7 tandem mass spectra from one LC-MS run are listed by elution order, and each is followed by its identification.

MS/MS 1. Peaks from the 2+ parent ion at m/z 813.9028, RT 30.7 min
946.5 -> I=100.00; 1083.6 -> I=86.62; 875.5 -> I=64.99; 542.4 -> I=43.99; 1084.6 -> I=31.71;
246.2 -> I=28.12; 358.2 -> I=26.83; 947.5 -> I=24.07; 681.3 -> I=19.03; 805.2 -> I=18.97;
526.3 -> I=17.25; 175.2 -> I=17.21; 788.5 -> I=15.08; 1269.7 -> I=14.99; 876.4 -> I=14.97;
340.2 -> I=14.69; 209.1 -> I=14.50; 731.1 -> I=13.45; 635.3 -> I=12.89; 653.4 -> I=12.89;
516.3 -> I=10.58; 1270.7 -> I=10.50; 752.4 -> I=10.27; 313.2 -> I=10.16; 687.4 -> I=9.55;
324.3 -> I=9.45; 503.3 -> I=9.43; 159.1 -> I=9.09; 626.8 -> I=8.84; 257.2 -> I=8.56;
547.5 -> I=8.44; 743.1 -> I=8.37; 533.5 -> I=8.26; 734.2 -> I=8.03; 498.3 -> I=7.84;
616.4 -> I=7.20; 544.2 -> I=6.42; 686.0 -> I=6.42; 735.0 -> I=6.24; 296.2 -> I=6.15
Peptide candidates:
1. AANTWHASTAIQEAR	almost certain
Precursor mass error: +0.0 ppm | Matched intensity: 88% | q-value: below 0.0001
Identified fragments:
946.5 -> I=100.00 [y9]; 1083.6 -> I=86.62 [y10]; 875.5 -> I=64.99 [y8]; 542.4 -> I=43.99 [y10^2]; 1084.6 -> I=31.71 [y10+i];
246.2 -> I=28.12 [y2]; 358.2 -> I=26.83 [b4]; 947.5 -> I=24.07 [y9+i]; 681.3 -> I=19.03 [b6]; 805.2 -> I=18.97 [prec-H2O^2];
526.3 -> I=17.25 [b5-H2O]; 175.2 -> I=17.21 [y1]; 788.5 -> I=15.08 [y7]; 1269.7 -> I=14.99 [y11]; 876.4 -> I=14.97 [y8+i];
340.2 -> I=14.69 [b4-H2O]; 209.1 -> I=14.50 [none]; 731.1 -> I=13.45 [none]; 635.3 -> I=12.89 [y11^2]; 653.4 -> I=12.89 [a6];
516.3 -> I=10.58 [a5]; 1270.7 -> I=10.50 [y11+i]; 752.4 -> I=10.27 [b7]; 313.2 -> I=10.16 [none]; 687.4 -> I=9.55 [y6];
324.3 -> I=9.45 [none]; 503.3 -> I=9.43 [y4]; 159.1 -> I=9.09 [immonium W]; 626.8 -> I=8.84 [none]; 257.2 -> I=8.56 [b3];
547.5 -> I=8.44 [none]; 743.1 -> I=8.37 [y13^2]; 533.5 -> I=8.26 [y10-H2O^2]; 734.2 -> I=8.03 [none]; 498.3 -> I=7.84 [none];
616.4 -> I=7.20 [y5]; 544.2 -> I=6.42 [b5]; 686.0 -> I=6.42 [y12^2]; 735.0 -> I=6.24 [none]; 296.2 -> I=6.15 [none]

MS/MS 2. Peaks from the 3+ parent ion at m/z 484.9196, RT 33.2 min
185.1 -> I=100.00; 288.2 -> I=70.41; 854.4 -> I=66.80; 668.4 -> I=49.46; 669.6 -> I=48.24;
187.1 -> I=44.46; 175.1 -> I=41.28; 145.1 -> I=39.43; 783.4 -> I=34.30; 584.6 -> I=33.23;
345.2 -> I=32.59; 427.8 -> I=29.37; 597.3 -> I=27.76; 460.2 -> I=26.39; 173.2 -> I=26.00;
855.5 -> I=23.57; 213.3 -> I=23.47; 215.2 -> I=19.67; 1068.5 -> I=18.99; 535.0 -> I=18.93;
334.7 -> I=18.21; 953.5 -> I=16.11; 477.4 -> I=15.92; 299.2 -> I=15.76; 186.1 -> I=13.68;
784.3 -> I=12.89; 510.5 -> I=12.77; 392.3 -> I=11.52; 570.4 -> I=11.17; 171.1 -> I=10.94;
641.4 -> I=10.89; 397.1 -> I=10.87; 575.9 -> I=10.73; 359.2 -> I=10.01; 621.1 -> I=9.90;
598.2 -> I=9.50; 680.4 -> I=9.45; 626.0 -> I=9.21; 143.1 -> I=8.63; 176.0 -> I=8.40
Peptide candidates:
1. VITADVADAHDVAR	almost certain
Precursor mass error: +0.1 ppm | Matched intensity: 63% | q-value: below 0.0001
Identified fragments:
185.1 -> I=100.00 [a2]; 288.2 -> I=70.41 [none]; 854.4 -> I=66.80 [y8]; 668.4 -> I=49.46 [y6]; 669.6 -> I=48.24 [none];
187.1 -> I=44.46 [none]; 175.1 -> I=41.28 [y1]; 145.1 -> I=39.43 [none]; 783.4 -> I=34.30 [y7]; 584.6 -> I=33.23 [none];
345.2 -> I=32.59 [y3]; 427.8 -> I=29.37 [y8^2]; 597.3 -> I=27.76 [y5]; 460.2 -> I=26.39 [y4]; 173.2 -> I=26.00 [y3^2];
855.5 -> I=23.57 [y8+i]; 213.3 -> I=23.47 [b2]; 215.2 -> I=19.67 [none]; 1068.5 -> I=18.99 [y10]; 535.0 -> I=18.93 [y10^2];
334.7 -> I=18.21 [y6^2]; 953.5 -> I=16.11 [y9]; 477.4 -> I=15.92 [y9^2]; 299.2 -> I=15.76 [y5^2]; 186.1 -> I=13.68 [none];
784.3 -> I=12.89 [y7+i]; 510.5 -> I=12.77 [none]; 392.3 -> I=11.52 [y7^2]; 570.4 -> I=11.17 [y11^2]; 171.1 -> I=10.94 [none];
641.4 -> I=10.89 [none]; 397.1 -> I=10.87 [none]; 575.9 -> I=10.73 [none]; 359.2 -> I=10.01 [none]; 621.1 -> I=9.90 [y12^2];
598.2 -> I=9.50 [y5+i]; 680.4 -> I=9.45 [none]; 626.0 -> I=9.21 [none]; 143.1 -> I=8.63 [none]; 176.0 -> I=8.40 [none]

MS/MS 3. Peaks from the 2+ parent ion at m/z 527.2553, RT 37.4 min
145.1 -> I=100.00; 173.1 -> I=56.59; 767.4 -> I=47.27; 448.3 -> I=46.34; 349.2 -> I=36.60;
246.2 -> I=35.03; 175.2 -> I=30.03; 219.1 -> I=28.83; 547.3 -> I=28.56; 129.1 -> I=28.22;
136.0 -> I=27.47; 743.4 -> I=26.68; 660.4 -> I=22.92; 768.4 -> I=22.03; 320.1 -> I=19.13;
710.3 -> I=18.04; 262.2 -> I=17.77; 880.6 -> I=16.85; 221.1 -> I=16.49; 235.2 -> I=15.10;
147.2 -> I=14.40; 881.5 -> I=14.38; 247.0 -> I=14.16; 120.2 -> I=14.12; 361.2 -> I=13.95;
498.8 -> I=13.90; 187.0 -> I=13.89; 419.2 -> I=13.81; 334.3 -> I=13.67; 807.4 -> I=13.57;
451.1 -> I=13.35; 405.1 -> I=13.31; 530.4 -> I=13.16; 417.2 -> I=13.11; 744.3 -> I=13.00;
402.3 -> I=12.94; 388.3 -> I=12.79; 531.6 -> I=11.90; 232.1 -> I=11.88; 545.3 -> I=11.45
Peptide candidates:
1. FVM(+15.99)LADDAR	almost certain
Precursor mass error: -0.0 ppm | Matched intensity: 19% | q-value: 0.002
Identified fragments:
145.1 -> I=100.00 [none]; 173.1 -> I=56.59 [none]; 767.4 -> I=47.27 [none]; 448.3 -> I=46.34 [none]; 349.2 -> I=36.60 [none];
246.2 -> I=35.03 [y2]; 175.2 -> I=30.03 [y1]; 219.1 -> I=28.83 [a2]; 547.3 -> I=28.56 [y5]; 129.1 -> I=28.22 [none];
136.0 -> I=27.47 [none]; 743.4 -> I=26.68 [none]; 660.4 -> I=22.92 [y6]; 768.4 -> I=22.03 [none]; 320.1 -> I=19.13 [none];
710.3 -> I=18.04 [none]; 262.2 -> I=17.77 [none]; 880.6 -> I=16.85 [none]; 221.1 -> I=16.49 [none]; 235.2 -> I=15.10 [none];
147.2 -> I=14.40 [none]; 881.5 -> I=14.38 [none]; 247.0 -> I=14.16 [none]; 120.2 -> I=14.12 [none]; 361.2 -> I=13.95 [y3];
498.8 -> I=13.90 [none]; 187.0 -> I=13.89 [none]; 419.2 -> I=13.81 [none]; 334.3 -> I=13.67 [none]; 807.4 -> I=13.57 [y7];
451.1 -> I=13.35 [none]; 405.1 -> I=13.31 [none]; 530.4 -> I=13.16 [none]; 417.2 -> I=13.11 [none]; 744.3 -> I=13.00 [none];
402.3 -> I=12.94 [none]; 388.3 -> I=12.79 [none]; 531.6 -> I=11.90 [none]; 232.1 -> I=11.88 [none]; 545.3 -> I=11.45 [none]

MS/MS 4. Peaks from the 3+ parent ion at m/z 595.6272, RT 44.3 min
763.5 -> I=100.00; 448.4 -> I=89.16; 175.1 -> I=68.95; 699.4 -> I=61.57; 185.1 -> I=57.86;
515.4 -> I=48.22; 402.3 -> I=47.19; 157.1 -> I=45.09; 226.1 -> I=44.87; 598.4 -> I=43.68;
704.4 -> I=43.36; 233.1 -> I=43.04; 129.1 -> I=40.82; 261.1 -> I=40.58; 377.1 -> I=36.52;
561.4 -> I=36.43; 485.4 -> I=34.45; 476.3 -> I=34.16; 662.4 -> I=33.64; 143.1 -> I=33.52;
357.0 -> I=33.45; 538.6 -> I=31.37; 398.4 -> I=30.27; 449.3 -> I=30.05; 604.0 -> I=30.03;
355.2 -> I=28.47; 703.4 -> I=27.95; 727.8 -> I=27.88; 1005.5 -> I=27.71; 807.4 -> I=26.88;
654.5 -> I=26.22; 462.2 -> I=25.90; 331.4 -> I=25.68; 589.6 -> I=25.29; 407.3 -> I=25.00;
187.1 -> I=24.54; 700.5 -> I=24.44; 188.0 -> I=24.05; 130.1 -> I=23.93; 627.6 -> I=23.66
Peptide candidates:
1. M(+15.99)KFEQDQVTM(+15.99)LAGVR	almost certain
Precursor mass error: +0.0 ppm | Matched intensity: 30% | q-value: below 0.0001
Identified fragments:
763.5 -> I=100.00 [y7]; 448.4 -> I=89.16 [none]; 175.1 -> I=68.95 [y1]; 699.4 -> I=61.57 [none]; 185.1 -> I=57.86 [none];
515.4 -> I=48.22 [y5]; 402.3 -> I=47.19 [y4]; 157.1 -> I=45.09 [none]; 226.1 -> I=44.87 [none]; 598.4 -> I=43.68 [none];
704.4 -> I=43.36 [none]; 233.1 -> I=43.04 [none]; 129.1 -> I=40.82 [none]; 261.1 -> I=40.58 [none]; 377.1 -> I=36.52 [none];
561.4 -> I=36.43 [none]; 485.4 -> I=34.45 [none]; 476.3 -> I=34.16 [none]; 662.4 -> I=33.64 [y6]; 143.1 -> I=33.52 [none];
357.0 -> I=33.45 [none]; 538.6 -> I=31.37 [none]; 398.4 -> I=30.27 [b6^2]; 449.3 -> I=30.05 [none]; 604.0 -> I=30.03 [none];
355.2 -> I=28.47 [none]; 703.4 -> I=27.95 [none]; 727.8 -> I=27.88 [b12^2]; 1005.5 -> I=27.71 [b8-NH3]; 807.4 -> I=26.88 [none];
654.5 -> I=26.22 [none]; 462.2 -> I=25.90 [b7^2]; 331.4 -> I=25.68 [y3]; 589.6 -> I=25.29 [prec-H2O^3]; 407.3 -> I=25.00 [none];
187.1 -> I=24.54 [none]; 700.5 -> I=24.44 [none]; 188.0 -> I=24.05 [none]; 130.1 -> I=23.93 [none]; 627.6 -> I=23.66 [none]

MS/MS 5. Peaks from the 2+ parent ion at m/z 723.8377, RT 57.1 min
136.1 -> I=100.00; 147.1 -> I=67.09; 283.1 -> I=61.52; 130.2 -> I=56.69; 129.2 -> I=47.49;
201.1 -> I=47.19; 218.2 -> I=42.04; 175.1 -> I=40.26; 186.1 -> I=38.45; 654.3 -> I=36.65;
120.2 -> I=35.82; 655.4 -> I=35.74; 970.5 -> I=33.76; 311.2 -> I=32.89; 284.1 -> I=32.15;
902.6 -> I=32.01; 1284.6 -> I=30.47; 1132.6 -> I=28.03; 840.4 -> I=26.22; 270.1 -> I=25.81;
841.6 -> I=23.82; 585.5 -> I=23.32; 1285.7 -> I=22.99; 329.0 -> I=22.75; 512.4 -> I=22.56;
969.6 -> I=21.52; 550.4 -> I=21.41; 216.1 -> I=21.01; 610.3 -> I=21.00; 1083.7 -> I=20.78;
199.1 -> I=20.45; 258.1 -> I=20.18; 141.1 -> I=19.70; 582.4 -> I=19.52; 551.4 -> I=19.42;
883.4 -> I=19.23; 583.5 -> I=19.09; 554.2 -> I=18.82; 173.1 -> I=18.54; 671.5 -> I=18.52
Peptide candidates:
1. IPDFHMSSVSQAQ	highly likely
Precursor mass error: -0.0 ppm | Matched intensity: 22% | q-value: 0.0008
Identified fragments:
136.1 -> I=100.00 [none]; 147.1 -> I=67.09 [y1]; 283.1 -> I=61.52 [none]; 130.2 -> I=56.69 [none]; 129.2 -> I=47.49 [y1-H2O];
201.1 -> I=47.19 [none]; 218.2 -> I=42.04 [y2]; 175.1 -> I=40.26 [none]; 186.1 -> I=38.45 [none]; 654.3 -> I=36.65 [none];
120.2 -> I=35.82 [immonium F]; 655.4 -> I=35.74 [none]; 970.5 -> I=33.76 [none]; 311.2 -> I=32.89 [none]; 284.1 -> I=32.15 [none];
902.6 -> I=32.01 [none]; 1284.6 -> I=30.47 [none]; 1132.6 -> I=28.03 [none]; 840.4 -> I=26.22 [none]; 270.1 -> I=25.81 [none];
841.6 -> I=23.82 [none]; 585.5 -> I=23.32 [none]; 1285.7 -> I=22.99 [none]; 329.0 -> I=22.75 [y3-NH3]; 512.4 -> I=22.56 [none];
969.6 -> I=21.52 [none]; 550.4 -> I=21.41 [none]; 216.1 -> I=21.01 [none]; 610.3 -> I=21.00 [b5]; 1083.7 -> I=20.78 [b10-H2O];
199.1 -> I=20.45 [none]; 258.1 -> I=20.18 [none]; 141.1 -> I=19.70 [none]; 582.4 -> I=19.52 [a5]; 551.4 -> I=19.42 [none];
883.4 -> I=19.23 [none]; 583.5 -> I=19.09 [none]; 554.2 -> I=18.82 [none]; 173.1 -> I=18.54 [none]; 671.5 -> I=18.52 [none]

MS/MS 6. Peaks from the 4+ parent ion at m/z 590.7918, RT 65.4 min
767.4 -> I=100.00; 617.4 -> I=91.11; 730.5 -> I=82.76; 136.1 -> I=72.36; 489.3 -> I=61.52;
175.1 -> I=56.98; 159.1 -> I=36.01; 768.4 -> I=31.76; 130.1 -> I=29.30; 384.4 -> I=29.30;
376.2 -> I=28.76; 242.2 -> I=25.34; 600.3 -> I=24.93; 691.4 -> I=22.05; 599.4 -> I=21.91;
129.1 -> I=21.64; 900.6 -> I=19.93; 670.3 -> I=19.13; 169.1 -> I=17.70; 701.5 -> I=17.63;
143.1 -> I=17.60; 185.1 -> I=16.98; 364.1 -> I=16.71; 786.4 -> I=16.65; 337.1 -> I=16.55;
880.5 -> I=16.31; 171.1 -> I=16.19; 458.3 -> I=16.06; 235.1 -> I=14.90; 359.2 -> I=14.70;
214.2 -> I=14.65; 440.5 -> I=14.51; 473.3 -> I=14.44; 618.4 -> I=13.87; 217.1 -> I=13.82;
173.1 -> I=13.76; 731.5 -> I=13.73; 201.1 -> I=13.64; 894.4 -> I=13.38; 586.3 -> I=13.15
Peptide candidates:
1. KGSGQGWLTAEYAMLPAATHDR	highly likely
Precursor mass error: +0.1 ppm | Matched intensity: 43% | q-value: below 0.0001
Identified fragments:
767.4 -> I=100.00 [y7]; 617.4 -> I=91.11 [none]; 730.5 -> I=82.76 [none]; 136.1 -> I=72.36 [immonium Y]; 489.3 -> I=61.52 [none];
175.1 -> I=56.98 [y1]; 159.1 -> I=36.01 [immonium W]; 768.4 -> I=31.76 [y7+i]; 130.1 -> I=29.30 [none]; 384.4 -> I=29.30 [y7^2];
376.2 -> I=28.76 [none]; 242.2 -> I=25.34 [none]; 600.3 -> I=24.93 [none]; 691.4 -> I=22.05 [none]; 599.4 -> I=21.91 [y5];
129.1 -> I=21.64 [none]; 900.6 -> I=19.93 [none]; 670.3 -> I=19.13 [y6]; 169.1 -> I=17.70 [b2-NH3]; 701.5 -> I=17.63 [b7];
143.1 -> I=17.60 [none]; 185.1 -> I=16.98 [none]; 364.1 -> I=16.71 [none]; 786.4 -> I=16.65 [a8]; 337.1 -> I=16.55 [none];
880.5 -> I=16.31 [y8]; 171.1 -> I=16.19 [none]; 458.3 -> I=16.06 [b5 or b9^2]; 235.1 -> I=14.90 [none]; 359.2 -> I=14.70 [none];
214.2 -> I=14.65 [y3^2]; 440.5 -> I=14.51 [none]; 473.3 -> I=14.44 [none]; 618.4 -> I=13.87 [none]; 217.1 -> I=13.82 [none];
173.1 -> I=13.76 [none]; 731.5 -> I=13.73 [none]; 201.1 -> I=13.64 [none]; 894.4 -> I=13.38 [none]; 586.3 -> I=13.15 [prec-H2O^4]

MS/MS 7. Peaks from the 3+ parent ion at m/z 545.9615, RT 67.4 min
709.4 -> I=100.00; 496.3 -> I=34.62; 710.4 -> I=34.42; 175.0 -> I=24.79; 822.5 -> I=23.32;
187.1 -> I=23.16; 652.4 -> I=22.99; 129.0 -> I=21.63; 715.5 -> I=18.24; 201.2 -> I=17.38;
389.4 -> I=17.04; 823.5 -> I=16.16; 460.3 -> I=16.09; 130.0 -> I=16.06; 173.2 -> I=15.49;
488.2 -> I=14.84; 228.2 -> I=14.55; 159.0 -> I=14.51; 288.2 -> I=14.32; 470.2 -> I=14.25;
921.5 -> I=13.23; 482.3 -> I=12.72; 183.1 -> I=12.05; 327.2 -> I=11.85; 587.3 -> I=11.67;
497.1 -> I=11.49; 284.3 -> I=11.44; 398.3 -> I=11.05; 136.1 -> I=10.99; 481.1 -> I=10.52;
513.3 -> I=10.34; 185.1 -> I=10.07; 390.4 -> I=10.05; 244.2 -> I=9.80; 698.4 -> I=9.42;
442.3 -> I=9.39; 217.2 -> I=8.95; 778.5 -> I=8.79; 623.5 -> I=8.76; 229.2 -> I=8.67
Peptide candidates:
1. VTTDAVQVLGGVGYTR	almost certain
Precursor mass error: -0.1 ppm | Matched intensity: 59% | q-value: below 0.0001
Identified fragments:
709.4 -> I=100.00 [y7]; 496.3 -> I=34.62 [y4]; 710.4 -> I=34.42 [y7+i]; 175.0 -> I=24.79 [y1]; 822.5 -> I=23.32 [y8];
187.1 -> I=23.16 [none]; 652.4 -> I=22.99 [y6]; 129.0 -> I=21.63 [none]; 715.5 -> I=18.24 [b7]; 201.2 -> I=17.38 [b2];
389.4 -> I=17.04 [none]; 823.5 -> I=16.16 [none]; 460.3 -> I=16.09 [a5]; 130.0 -> I=16.06 [none]; 173.2 -> I=15.49 [a2];
488.2 -> I=14.84 [b5]; 228.2 -> I=14.55 [none]; 159.0 -> I=14.51 [none]; 288.2 -> I=14.32 [none]; 470.2 -> I=14.25 [b5-H2O];
921.5 -> I=13.23 [y9]; 482.3 -> I=12.72 [none]; 183.1 -> I=12.05 [b2-H2O]; 327.2 -> I=11.85 [none]; 587.3 -> I=11.67 [b6];
497.1 -> I=11.49 [none]; 284.3 -> I=11.44 [b3-H2O]; 398.3 -> I=11.05 [none]; 136.1 -> I=10.99 [immonium Y]; 481.1 -> I=10.52 [none];
513.3 -> I=10.34 [none]; 185.1 -> I=10.07 [none]; 390.4 -> I=10.05 [none]; 244.2 -> I=9.80 [none]; 698.4 -> I=9.42 [b7-NH3];
442.3 -> I=9.39 [none]; 217.2 -> I=8.95 [none]; 778.5 -> I=8.79 [none]; 623.5 -> I=8.76 [none]; 229.2 -> I=8.67 [none]

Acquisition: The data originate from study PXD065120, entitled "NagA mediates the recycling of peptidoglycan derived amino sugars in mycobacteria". The sample under study is from Mycolicibacterium smegmatis. Whole-cell proteomics of Mycobacterium smegmatis wild type and a nagA deletion mutant grown in 7H9 medium to mid-exponential phase. The study asks how loss of the GlcNAc-6-P deacetylase NagA changes cell wall related protein abundance. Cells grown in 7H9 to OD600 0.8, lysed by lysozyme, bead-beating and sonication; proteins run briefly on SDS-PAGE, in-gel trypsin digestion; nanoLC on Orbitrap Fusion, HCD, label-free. Experimental condition: material: whole cells; medium: Middlebrook 7H9; time: mid-exponential phase (OD600 0.8); genotype: wild type. Protease for the digest: trypsin. Instrument: Orbitrap Fusion. Low-resolution MS/MS; allow 0.5 m/z on fragment masses.